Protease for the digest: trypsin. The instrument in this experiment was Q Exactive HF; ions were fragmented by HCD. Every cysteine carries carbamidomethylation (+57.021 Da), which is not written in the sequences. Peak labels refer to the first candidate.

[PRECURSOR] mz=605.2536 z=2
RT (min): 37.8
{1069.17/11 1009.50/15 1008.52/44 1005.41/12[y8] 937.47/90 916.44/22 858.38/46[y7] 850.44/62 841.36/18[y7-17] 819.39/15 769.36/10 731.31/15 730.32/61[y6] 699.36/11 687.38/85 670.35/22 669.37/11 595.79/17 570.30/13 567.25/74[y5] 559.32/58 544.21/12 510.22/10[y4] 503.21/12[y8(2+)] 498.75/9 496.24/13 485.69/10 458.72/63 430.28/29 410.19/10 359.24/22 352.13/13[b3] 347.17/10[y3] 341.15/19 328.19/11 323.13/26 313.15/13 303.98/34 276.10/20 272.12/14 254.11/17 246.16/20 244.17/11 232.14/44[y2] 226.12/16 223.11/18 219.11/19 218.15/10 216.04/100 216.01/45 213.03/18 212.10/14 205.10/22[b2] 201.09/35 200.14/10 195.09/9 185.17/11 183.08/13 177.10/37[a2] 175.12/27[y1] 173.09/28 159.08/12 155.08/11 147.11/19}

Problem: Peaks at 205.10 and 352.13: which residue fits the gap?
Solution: The gap equals 147.03 and corresponds to methionine (M) with oxidation, which has a residue mass of 147.04.

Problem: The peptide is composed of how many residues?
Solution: Residues: 10.

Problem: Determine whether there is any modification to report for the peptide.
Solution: Yes; oxidation on M3.

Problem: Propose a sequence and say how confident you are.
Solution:
#1 GFM(+15.99)QYGYDGR [99%]
Another precursor seems to contribute: EAASYQEALAR (2+, m/z 604.80): b2 201.09, y2 246.16, b3 272.12, y3 359.24, y4 430.28, y5 559.32, y6 687.38, y7 850.44, y8 937.47